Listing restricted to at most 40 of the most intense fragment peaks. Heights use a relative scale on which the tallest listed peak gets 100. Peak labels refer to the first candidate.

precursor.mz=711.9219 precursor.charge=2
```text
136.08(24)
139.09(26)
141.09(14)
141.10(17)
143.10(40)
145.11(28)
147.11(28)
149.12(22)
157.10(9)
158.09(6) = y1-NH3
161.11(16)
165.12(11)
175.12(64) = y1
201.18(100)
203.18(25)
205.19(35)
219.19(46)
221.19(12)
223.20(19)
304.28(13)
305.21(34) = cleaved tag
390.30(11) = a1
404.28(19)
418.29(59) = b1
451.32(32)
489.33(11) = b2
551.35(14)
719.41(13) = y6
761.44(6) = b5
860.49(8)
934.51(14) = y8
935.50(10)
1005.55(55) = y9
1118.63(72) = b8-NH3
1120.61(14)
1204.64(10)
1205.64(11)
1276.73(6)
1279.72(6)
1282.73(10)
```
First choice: [iTRAQ8plex]-LANTGLFNLR
ID confidence: very strong, 99%
Modified residues: an iTRAQ 8-plex tag on the N-terminus
Elemental formula: C57[13C]7H107N18[15N]O17
Precursor error: -0.4 ppm
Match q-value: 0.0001
Source protein: Thimet oligopeptidase (A0A3Q1GJK7)
Protein positions: 540-549
Protein's organism: Acanthochromis polyacanthus
Observed mass: 1421.829 Da
Order not fixed by the main ion series: N3-T4, L6-L9

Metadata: Taxonomy: Acanthochromis polyacanthus. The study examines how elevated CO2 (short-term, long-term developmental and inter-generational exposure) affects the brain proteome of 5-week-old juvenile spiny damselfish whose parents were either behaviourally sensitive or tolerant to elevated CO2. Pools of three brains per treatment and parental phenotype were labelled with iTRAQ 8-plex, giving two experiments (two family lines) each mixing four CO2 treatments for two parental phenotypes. Sample conditions: material: whole brain; time: juvenile, 5 weeks old; extract: protein, tryptic peptides, SCX fractionated; mixed channels: control and elevated CO2 (short-term, long-term, inter-generational) for sensitive and tolerant parental phenotypes. Digestion of the proteins employed trypsin. The instrument in this experiment was Q Exactive HF.